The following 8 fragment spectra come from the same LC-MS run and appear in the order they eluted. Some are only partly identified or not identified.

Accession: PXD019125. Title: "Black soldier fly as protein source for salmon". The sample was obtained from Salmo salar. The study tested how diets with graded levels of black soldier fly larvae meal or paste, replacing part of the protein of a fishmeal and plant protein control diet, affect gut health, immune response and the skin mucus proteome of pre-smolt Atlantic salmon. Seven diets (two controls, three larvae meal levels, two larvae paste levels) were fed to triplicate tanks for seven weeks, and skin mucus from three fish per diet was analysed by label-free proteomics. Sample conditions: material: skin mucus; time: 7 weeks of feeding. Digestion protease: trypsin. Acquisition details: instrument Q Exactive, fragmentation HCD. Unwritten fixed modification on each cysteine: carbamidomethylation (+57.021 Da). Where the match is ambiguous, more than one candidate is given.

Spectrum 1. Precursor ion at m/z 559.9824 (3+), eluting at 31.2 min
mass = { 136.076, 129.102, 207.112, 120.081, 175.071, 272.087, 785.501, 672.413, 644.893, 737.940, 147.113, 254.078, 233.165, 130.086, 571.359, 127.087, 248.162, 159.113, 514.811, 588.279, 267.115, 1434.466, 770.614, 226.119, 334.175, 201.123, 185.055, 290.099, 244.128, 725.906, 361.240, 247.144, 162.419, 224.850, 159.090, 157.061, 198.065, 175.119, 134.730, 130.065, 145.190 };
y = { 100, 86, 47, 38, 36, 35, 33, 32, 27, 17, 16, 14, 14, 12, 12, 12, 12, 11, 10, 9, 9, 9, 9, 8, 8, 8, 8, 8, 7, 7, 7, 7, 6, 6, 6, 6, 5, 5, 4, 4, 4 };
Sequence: DSSVFIDKLGGRGVVK picked at isotope +1
Assignment confidence: 0.99
Runners-up: none
Formula: C74H125N21O23
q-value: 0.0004
Ions assigned:
immonium F	120.081
y1-18	129.102
y1-17	130.086
y1	147.113
a2	175.071
b2-18	185.055
b3-18	272.087
b3	290.099
int. SVF	334.175
y10^2+	514.811
y11^2+	571.359
y12^2+	644.893
y7	672.413
y14^2+	737.940
y8	785.501

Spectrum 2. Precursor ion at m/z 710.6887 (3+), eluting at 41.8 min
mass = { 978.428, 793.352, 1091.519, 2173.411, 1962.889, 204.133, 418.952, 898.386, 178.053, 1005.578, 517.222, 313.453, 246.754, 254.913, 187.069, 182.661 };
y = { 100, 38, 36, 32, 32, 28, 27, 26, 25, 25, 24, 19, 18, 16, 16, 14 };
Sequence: SREGSEFGQLIDSYIKDGK picked at isotope +1
Assignment confidence: 0.60
Runners-up: none
Ions assigned:
y2	204.133
b7	793.352
b9	978.428
b10	1091.519

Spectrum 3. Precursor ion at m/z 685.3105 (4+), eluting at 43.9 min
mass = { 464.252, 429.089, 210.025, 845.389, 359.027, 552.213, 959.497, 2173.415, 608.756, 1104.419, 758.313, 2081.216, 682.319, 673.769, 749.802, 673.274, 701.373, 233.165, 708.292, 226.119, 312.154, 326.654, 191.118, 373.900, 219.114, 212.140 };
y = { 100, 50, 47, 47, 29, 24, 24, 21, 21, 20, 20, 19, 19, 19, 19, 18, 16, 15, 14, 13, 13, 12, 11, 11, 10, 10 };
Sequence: YNHSHEGDYLESTVFIYSMPGYK picked at isotope +1
Assignment confidence: 0.90
Runners-up: none
Formula: C125H173N29O39S
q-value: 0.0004
Ions assigned:
y4	464.252
b9^2+	552.213
b10^2+	608.756
b11^2+	673.274
y6	682.319
b13-18^2+	758.313
y7	845.389

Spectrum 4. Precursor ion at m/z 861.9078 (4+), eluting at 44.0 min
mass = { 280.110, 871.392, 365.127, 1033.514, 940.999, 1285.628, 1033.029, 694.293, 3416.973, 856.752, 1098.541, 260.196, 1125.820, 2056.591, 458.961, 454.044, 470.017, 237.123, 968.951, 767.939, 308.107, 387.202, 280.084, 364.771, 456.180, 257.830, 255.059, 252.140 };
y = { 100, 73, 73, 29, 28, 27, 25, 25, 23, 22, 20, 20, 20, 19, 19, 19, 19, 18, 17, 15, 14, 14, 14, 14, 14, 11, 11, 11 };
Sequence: CFGFVTYSSAEEADAAMAARPHVVDGTNVELK picked at isotope +2
Assignment confidence: 0.55
Runners-up: none
Ions assigned:
y2	260.196
a2	280.110
b2	308.107
b3	365.127
y25^3+	856.752
y20^2+	1033.029

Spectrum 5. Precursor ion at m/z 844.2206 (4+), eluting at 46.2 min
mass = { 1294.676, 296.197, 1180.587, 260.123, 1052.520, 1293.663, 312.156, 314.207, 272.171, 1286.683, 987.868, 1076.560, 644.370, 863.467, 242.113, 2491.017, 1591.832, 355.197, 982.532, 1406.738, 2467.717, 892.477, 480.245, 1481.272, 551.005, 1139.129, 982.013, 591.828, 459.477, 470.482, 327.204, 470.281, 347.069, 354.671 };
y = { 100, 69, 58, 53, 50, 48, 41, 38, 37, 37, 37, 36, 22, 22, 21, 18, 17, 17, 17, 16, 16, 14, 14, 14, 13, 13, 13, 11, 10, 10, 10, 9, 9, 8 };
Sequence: VLTVTGTLPVDSVKGSVKGQIIQCTFSATLPR picked at isotope +1
Assignment confidence: 0.90
Runners-up: none
Formula: C149H254N40O46S
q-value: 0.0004
Ions assigned:
int. TGT-18	242.113
int. TGT	260.123
y2	272.171
b3-18	296.197
int. PVD	312.156
b3	314.207
y6	644.370
y24^3+	863.467
y8	892.477
y18^2+	982.013
y9	1052.520
y21^2+	1139.129
y10	1180.587
y11	1293.663
y24^2+	1294.676
y12	1406.738
y14	1591.832

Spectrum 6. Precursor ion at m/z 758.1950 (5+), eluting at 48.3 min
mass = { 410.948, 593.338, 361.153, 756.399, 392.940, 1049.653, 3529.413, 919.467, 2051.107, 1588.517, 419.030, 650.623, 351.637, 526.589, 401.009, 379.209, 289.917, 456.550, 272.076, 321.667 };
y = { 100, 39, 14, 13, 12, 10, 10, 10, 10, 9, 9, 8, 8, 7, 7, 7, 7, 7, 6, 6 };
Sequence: SLCIPFKPLKPLQPGQMCVSGKEAAQYYTLFGR picked at isotope +2
Assignment confidence: 0.60
Runners-up: none
Ions assigned:
b3	361.153
y3	379.209
y5	593.338
y6	756.399
y7	919.467

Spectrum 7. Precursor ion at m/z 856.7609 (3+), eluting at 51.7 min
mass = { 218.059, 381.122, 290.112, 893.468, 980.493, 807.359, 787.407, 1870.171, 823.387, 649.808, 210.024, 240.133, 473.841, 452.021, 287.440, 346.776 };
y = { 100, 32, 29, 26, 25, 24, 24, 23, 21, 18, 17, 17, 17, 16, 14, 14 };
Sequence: GCYIISSPDSNNQSWIEKLLNK picked at isotope +2
Assignment confidence: 0.60
Runners-up: none
Ions assigned:
b2	218.059
b3	381.122
y15^2+	893.468
y17^2+	980.493

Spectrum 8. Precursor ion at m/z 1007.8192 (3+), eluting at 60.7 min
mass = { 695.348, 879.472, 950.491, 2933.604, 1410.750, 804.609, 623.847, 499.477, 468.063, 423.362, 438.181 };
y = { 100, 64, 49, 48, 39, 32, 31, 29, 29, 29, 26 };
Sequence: TYQTTNWVSTTLTGMEQQAAISTGFQR picked at isotope +1
Assignment confidence: 0.60
Runners-up: none
Ions assigned:
y6	695.348
y8	879.472
y9	950.491